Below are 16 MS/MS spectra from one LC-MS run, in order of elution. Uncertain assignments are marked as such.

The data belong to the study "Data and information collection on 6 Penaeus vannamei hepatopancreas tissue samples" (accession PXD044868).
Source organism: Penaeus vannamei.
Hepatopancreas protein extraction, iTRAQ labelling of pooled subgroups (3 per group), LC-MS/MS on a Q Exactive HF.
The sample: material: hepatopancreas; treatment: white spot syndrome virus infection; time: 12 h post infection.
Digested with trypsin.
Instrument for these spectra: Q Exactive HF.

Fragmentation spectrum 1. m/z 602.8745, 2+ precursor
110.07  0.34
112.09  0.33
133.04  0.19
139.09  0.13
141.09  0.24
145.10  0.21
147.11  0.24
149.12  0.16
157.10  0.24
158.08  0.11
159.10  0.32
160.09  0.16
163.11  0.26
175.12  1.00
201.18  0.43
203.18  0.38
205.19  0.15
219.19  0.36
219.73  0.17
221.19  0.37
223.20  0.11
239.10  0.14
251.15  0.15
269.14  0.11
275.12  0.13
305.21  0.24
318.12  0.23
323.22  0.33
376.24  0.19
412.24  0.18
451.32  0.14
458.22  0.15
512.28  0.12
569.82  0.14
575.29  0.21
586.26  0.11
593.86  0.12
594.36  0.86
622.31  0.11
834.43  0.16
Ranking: no confident match

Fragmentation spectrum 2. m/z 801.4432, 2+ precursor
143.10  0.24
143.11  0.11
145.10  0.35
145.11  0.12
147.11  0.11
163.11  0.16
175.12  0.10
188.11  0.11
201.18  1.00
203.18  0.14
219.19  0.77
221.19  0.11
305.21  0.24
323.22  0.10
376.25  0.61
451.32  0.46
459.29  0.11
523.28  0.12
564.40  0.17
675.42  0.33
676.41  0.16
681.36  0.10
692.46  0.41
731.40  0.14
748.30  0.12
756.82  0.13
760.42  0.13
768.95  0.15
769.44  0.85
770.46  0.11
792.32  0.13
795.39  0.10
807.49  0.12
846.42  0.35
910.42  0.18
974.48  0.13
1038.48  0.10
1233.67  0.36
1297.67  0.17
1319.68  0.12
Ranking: no confident match

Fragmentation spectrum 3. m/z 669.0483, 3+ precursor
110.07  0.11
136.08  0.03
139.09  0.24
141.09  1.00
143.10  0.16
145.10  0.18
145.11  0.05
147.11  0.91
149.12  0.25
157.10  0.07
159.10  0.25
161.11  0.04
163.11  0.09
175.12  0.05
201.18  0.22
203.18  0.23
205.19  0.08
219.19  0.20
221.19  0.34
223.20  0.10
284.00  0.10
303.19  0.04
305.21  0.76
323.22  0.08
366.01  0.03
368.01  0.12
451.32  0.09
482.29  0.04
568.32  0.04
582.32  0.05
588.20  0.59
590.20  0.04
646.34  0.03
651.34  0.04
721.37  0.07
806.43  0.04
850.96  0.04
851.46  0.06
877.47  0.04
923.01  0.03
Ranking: {"[+304.2054]-K[+304.2054]C[+57.0215]EHYDIK[+304.2054]": "uncertain"}
Assigned peaks: 110.07: H immonium | 451.32: y1 | 721.37: b6 2+ | 582.32: b4 2+ | 136.08: Y immonium

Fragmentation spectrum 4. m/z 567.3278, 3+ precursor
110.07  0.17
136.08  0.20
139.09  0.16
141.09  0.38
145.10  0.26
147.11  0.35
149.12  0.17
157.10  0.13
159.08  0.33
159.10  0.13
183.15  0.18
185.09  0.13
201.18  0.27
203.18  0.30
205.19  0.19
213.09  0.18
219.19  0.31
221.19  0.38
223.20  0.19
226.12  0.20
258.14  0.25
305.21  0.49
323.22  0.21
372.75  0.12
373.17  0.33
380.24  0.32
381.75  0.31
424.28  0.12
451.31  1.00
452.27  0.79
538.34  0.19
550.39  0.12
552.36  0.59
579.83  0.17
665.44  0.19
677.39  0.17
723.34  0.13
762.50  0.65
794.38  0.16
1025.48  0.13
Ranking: {"[+304.2054]-DSTDAVTGVVK[+304.2054]": "favoured"}
Assigned peaks: 451.31: y1 | 794.38: b5 | 723.34: b4 | 550.39: y2

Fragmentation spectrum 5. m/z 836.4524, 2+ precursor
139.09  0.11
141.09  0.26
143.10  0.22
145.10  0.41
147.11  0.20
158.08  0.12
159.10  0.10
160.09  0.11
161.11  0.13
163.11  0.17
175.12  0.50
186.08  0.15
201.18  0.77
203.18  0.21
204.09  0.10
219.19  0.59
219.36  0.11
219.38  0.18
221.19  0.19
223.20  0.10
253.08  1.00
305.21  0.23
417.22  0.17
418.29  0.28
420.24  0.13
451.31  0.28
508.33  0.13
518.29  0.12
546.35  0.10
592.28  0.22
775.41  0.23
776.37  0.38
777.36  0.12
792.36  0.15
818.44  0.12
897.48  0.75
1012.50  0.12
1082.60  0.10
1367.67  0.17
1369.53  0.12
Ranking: unassigned

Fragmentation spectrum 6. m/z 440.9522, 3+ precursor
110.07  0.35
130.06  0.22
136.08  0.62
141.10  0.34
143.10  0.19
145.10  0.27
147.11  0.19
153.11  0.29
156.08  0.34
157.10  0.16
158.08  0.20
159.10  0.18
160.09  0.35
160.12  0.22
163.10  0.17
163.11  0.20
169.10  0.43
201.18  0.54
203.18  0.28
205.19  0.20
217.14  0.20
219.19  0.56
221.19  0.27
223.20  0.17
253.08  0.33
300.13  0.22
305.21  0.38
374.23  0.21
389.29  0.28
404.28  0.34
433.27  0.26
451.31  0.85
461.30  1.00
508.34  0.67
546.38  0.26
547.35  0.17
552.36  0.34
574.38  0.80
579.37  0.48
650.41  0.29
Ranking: {"[+304.2054]-VALGPQK[+304.2054]": "outside chance", "[+304.2054]-GLPGLAGK[+304.2054]": "outside chance"}
More than one sequence is compatible with the scan.
Assigned peaks under the best match: 451.31: y1 | 579.37: y2 | 404.28: b1

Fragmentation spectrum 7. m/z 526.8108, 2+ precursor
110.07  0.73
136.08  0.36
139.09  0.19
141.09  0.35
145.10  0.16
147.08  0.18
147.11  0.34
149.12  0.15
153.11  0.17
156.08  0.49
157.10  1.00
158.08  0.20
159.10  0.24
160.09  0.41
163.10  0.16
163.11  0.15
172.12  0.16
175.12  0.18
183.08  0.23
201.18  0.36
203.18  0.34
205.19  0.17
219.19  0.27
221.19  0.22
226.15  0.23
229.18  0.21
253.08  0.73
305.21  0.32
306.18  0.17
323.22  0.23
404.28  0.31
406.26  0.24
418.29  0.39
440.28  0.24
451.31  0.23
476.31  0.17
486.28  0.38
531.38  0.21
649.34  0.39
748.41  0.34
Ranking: unassigned

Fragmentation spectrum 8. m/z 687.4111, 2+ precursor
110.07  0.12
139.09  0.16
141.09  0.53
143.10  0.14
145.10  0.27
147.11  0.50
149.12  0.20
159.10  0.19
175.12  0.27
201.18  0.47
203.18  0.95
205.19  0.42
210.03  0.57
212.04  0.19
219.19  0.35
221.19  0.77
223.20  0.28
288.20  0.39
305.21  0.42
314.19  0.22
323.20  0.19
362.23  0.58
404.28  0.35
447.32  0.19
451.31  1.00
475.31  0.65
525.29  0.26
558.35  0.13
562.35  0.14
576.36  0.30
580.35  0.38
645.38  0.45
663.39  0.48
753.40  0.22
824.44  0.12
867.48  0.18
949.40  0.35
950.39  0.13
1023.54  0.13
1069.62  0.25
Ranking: {"[+304.2054]-GYLDAVK[+304.2054]": "favoured"}
Assigned peaks: 451.31: y1 | 362.23: b1 | 305.21: whole tag | 525.29: b2 | 753.40: b4 | 824.44: b5

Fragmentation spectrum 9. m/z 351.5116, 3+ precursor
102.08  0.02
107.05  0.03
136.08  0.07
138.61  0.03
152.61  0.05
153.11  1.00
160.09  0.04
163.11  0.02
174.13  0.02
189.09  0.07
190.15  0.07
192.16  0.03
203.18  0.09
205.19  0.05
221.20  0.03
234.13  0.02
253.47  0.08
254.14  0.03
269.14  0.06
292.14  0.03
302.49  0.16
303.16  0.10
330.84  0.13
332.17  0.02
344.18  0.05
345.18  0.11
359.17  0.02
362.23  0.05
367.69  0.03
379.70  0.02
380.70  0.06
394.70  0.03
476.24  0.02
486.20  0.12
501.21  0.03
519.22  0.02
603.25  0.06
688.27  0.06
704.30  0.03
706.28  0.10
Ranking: not identified

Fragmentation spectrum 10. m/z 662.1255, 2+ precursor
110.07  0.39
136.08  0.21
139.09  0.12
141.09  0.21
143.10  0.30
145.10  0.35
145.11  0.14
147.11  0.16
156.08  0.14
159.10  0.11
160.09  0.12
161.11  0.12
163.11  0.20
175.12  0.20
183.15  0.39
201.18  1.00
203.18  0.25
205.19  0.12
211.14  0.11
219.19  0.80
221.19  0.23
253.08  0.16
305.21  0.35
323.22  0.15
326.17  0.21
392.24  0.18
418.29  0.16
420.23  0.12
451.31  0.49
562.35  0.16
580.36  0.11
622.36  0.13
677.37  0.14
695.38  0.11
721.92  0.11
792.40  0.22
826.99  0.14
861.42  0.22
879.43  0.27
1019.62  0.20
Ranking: unidentified

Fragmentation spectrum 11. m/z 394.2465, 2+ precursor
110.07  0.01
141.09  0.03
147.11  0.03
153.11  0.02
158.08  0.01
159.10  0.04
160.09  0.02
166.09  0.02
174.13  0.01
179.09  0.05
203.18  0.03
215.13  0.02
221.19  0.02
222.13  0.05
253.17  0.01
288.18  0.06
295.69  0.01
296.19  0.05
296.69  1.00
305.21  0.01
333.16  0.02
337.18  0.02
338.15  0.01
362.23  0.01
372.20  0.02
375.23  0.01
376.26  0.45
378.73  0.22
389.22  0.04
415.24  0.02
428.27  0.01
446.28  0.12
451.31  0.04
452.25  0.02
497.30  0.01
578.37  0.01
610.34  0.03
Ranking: not identified

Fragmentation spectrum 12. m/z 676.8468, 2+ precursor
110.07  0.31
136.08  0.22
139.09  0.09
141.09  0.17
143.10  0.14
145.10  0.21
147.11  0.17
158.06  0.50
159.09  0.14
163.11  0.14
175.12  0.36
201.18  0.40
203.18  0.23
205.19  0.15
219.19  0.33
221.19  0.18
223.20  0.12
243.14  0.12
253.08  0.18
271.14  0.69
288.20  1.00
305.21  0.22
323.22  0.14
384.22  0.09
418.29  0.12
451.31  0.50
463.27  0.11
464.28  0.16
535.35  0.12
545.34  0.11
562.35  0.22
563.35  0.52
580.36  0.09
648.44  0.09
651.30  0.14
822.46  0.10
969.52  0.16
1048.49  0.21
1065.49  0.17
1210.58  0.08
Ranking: {"[+304.2054]-C[+57.0215]GEIWDLR": "uncertain"}
Assigned peaks: 288.20: y2 | 175.12: y1 | 1065.49: b6 | 651.30: b3 | 159.09: W immonium

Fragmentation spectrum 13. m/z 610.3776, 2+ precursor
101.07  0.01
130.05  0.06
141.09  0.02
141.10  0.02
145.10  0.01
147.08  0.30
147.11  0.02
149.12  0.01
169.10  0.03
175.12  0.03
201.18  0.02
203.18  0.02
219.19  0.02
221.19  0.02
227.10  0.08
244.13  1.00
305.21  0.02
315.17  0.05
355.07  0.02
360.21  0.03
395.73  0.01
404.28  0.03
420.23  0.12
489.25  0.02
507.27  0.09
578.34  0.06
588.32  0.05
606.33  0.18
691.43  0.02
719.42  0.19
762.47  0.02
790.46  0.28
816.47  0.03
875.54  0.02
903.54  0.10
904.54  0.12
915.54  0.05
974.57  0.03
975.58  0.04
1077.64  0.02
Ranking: no peptide assigned

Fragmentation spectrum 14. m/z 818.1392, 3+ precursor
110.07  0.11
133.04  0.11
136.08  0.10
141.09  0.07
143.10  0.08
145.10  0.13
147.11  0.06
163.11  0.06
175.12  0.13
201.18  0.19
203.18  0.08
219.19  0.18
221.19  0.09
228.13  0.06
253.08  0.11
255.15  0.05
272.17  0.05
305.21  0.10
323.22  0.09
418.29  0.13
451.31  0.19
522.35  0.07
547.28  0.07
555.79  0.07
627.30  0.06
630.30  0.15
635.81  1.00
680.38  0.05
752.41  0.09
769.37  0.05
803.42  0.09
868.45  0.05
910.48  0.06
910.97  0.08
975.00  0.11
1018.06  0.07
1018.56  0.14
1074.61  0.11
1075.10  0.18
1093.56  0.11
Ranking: {"[+304.2054]-LVQLAQGGGLGGRPEIQEGIR": "uncertain"}
Assigned peaks: 1075.10: b19-NH3 2+ 13C | 1018.56: y20 2+ 13C | 418.29: b1 | 175.12: y1 | 1074.61: b19-NH3 2+ | 803.42: y16-H2O 2+ | 1018.06: y20 2+

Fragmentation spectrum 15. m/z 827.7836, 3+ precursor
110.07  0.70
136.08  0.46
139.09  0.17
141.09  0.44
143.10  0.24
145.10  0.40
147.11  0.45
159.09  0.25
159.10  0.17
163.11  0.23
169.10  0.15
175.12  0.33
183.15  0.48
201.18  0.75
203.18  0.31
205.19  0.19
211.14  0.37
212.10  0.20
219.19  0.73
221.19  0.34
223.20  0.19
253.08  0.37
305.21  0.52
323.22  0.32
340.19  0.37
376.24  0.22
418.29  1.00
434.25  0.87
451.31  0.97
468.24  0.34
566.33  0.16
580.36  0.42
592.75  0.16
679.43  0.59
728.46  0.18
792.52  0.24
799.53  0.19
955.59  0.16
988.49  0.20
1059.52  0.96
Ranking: {"[+304.2054]-EPLDDGGAPIEQYIVEK[+304.2054]": "secure"}
Precursor error: +1.2 ppm
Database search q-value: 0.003
From protein: Projectin (C7M84_009914, A0A423T5F8)
Residues the ladder does not order: P2-G7, P9-Q12
Assigned peaks: 451.31: y1 | 1059.52: b8 | 434.25: b1 | 679.43: y3 | 136.08: Y immonium | 580.36: y2 | 340.19: int(PIE) | 468.24: int(PIEQ) | 792.52: y4 | 988.49: b7 | 955.59: y5

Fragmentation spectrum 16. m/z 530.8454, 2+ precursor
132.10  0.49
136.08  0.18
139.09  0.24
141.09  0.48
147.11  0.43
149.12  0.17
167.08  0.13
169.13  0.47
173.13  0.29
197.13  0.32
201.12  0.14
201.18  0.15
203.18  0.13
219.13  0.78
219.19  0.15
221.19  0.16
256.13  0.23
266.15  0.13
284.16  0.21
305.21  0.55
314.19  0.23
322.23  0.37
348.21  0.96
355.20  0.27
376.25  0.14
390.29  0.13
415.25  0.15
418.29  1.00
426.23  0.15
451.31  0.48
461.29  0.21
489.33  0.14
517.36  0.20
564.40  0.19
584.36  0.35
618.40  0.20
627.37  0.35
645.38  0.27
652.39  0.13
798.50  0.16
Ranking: no peptide assigned